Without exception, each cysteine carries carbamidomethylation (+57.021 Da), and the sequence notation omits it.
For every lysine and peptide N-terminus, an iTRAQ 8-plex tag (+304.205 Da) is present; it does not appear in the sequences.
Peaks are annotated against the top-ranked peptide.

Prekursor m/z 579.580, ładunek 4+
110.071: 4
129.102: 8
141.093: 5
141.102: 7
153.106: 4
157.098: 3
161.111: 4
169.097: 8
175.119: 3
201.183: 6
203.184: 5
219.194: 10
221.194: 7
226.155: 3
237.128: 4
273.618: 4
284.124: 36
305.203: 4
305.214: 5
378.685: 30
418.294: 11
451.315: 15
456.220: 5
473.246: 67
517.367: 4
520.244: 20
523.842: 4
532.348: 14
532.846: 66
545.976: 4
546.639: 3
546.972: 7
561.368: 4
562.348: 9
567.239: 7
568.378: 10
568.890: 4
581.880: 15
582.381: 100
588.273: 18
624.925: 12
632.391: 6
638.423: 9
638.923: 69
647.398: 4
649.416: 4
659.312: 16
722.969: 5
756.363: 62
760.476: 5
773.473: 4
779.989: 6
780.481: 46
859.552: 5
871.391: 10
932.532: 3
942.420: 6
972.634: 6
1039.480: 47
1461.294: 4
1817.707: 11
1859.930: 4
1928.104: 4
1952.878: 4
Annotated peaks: 175.12 y1, 473.25 y4, 237.13 y4²⁺, 588.27 y5, 659.31 y6, 756.36 y7, 378.69 y7²⁺, 871.39 y8, 942.42 y9, 1039.48 y10, 520.24 y10²⁺, 418.29 b1, 517.37 b2, 632.39 b3, 532.85 b4²⁺, 582.38 b5²⁺, 638.92 b6²⁺, 722.97 b8²⁺, 780.48 b9²⁺, 456.22 y4-NH3, 523.84 b4-H2O²⁺, 141.10 internal PA-CO, 169.10 internal PA, 284.12 internal PAD, 567.24 internal PADPAD, 647.40 internal VDK, 760.48 internal DKVI, 305.21 whole tag
Assignment: LVDKVIPADPADPNSR
Confidence: 0.99
Alternatives: none found
PTMs: only the fixed ones | Theoretical neutral mass: 2314.3106 Da | Intensity explained: 75% | Bond coverage: 13 of 15 | Order not fixed by the main ion series: P13-S15

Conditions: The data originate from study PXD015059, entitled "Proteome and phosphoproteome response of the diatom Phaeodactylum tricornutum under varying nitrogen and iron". Sample species: Phaeodactylum tricornutum. Sample conditions: material: cells; fraction: fraction 2. What were the spectra measured on? LTQ Orbitrap Velos.